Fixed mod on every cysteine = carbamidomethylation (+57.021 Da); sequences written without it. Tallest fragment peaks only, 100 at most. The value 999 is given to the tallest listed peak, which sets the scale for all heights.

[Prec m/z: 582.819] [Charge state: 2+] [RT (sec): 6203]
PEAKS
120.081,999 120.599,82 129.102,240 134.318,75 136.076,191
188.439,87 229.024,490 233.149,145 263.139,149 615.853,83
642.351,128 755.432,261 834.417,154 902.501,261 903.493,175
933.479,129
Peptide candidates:
1. KEVGLDLFFP (confidence 90%)
Intensity explained: 49%
Bonds covered: 3 of 9
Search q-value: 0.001
From protein: Protein-tyrosine kinase 2-beta (PTK2B, Q14289)
Organism: Homo sapiens
Residues the ladder does not order: K1-D6, F9-P10
Annotation:
120.08 F immonium
263.14 y2+
642.35 b6+
755.43 b7+
902.50 b8+

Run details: Material from Homo sapiens was analysed. Cleaved with Lys-N. Recorded with HCD fragmentation (instrument: Orbitrap Eclipse).